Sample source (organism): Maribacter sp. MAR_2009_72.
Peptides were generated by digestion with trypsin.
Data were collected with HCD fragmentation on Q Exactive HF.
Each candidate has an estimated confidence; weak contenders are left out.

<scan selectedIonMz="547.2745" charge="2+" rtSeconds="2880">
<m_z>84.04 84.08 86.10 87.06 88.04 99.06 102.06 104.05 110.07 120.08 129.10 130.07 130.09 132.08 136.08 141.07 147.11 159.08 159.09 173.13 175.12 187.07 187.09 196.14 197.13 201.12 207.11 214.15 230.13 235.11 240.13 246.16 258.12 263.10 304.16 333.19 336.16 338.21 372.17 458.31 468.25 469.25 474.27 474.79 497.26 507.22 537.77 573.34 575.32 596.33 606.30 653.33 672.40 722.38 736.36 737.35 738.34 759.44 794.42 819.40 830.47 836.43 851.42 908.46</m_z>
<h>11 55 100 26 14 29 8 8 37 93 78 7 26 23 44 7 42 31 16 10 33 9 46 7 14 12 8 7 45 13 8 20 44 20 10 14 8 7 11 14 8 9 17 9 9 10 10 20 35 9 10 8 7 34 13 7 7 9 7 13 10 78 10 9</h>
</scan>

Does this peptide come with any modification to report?
Modifications to report: none.

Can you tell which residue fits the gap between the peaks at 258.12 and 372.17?
Difference 114.05, in line with asparagine (N) (residue mass 114.04).

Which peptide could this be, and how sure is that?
{"AWNFTAVER": "99%"}

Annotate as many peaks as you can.
y(1) +R 175.12
y(2) +E 304.16
y(4) +AV 474.27
y(5) +T 575.32
y(6) +F 722.38
y(7) +N 836.43
b(2) +AW 258.12
b(3) +N 372.17
y(7)-NH3 819.40
a(2) 230.13
imm(E-H2O) 84.04
imm(N) 87.06
imm(E) 102.06
imm(F) 120.08
imm(W) 159.09

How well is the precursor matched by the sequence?
m/z (calc) = 547.2749; error = -0.7 ppm.

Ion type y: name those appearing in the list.
y1, y2, y4, y5, y6 and y7.